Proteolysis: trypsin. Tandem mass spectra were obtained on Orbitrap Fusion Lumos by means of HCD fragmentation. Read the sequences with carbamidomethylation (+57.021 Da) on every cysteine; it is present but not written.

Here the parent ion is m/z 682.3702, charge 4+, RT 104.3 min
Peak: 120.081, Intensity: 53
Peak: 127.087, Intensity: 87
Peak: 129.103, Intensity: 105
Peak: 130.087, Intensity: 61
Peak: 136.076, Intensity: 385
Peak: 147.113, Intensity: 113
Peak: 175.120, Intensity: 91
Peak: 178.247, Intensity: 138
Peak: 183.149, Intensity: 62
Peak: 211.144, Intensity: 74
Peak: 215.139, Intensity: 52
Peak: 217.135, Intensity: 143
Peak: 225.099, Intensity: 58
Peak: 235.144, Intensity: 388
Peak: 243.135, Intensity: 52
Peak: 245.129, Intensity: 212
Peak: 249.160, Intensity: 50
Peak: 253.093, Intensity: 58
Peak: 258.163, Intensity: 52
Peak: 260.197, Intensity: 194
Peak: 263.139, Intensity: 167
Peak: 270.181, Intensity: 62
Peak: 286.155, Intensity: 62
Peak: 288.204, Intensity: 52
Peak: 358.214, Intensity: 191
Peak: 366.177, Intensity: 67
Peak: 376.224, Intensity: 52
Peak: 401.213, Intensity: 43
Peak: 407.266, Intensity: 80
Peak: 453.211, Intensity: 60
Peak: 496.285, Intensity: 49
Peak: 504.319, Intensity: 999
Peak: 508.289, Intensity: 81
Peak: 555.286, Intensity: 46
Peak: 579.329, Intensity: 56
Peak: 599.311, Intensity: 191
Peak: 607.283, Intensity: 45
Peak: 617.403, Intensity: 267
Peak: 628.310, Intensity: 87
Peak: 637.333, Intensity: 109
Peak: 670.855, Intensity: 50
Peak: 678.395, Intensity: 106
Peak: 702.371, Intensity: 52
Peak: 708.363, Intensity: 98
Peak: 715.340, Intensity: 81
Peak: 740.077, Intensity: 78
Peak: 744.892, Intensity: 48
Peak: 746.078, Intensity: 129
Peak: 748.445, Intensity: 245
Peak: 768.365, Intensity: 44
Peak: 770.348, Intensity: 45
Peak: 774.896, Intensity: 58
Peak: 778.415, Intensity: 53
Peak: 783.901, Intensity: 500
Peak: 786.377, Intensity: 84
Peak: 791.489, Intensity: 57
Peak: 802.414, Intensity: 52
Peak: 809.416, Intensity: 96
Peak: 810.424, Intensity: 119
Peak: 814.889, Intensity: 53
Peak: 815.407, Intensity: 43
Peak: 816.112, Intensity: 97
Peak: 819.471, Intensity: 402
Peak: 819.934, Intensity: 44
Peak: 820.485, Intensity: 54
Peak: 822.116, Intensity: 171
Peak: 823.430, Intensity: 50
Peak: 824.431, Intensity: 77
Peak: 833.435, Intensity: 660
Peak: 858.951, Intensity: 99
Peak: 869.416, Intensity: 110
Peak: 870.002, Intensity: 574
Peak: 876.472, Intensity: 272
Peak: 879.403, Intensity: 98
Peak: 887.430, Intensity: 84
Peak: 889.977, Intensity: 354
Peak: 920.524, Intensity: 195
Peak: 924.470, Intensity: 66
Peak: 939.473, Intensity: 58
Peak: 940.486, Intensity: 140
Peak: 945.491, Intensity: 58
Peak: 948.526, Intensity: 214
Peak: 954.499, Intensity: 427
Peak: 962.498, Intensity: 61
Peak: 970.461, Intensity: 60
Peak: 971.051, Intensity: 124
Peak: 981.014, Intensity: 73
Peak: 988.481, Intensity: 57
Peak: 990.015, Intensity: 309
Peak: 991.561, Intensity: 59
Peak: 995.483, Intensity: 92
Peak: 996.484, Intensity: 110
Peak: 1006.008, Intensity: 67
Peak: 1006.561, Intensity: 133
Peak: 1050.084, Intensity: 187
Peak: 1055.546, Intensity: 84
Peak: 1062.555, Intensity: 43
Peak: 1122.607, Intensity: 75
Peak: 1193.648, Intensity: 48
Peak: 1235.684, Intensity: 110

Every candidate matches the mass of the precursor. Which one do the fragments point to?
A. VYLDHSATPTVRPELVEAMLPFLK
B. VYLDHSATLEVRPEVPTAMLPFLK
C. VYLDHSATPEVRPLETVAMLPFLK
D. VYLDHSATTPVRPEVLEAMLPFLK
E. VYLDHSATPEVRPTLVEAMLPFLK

D; VYLDHSATTPVRPEVLEAMLPFLK.

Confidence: 0.99
Matched peaks:
| m/z | ion |
|---|---|
| 120.08 | immonium F |
| 129.10 | y1-H2O |
| 130.09 | y1-NH3 |
| 136.08 | immonium Y |
| 147.11 | y1 |
| 183.15 | int. LP-CO |
| 211.14 | int. LP |
| 215.14 | int. LE-CO |
| 225.10 | int. HS |
| 235.14 | a2 |
| 243.14 | int. LE |
| 245.13 | b2-H2O |
| 253.09 | int. DH |
| 260.20 | y2 |
| 263.14 | b2 |
| 358.21 | b3-H2O |
| 366.18 | int. LDH |
| 376.22 | b3 |
| 407.27 | y3 |
| 453.21 | int. LDHS |
| 504.32 | y4 |
| 579.33 | int. PVRPE |
| 617.40 | y5 |
| 628.31 | b5 |
| 670.86 | b12 2+ |
| 678.40 | int. PVRPEV |
| 715.34 | b6 |
| 746.08 | y20 3+ |
| 748.45 | y6 |
| 768.37 | b7-H2O |
| 774.90 | b14-H2O 2+ |
| 783.90 | b14 2+ |
| 786.38 | b7 |
| 822.12 | y22 3+ |
| 824.43 | b15-H2O 2+ |
| 833.44 | b15 2+ |
| 869.42 | b8-H2O |
| 870.00 | y15 2+ |
| 876.47 | y23 3+ |
| 887.43 | b8 |
| 889.98 | b16 2+ |
| 920.52 | y16 2+ |
| 945.49 | b17-H2O 2+ |
| 948.53 | y8 |
| 954.50 | b17 2+ |
| 970.46 | b9-H2O |
| 971.05 | y17 2+ |
| 981.01 | b18-H2O 2+ |
| 988.48 | b9 |
| 990.02 | b18 2+ |
| 1006.56 | y18 2+ |
| 1050.08 | y19 2+ |
| 1055.55 | b19 2+ |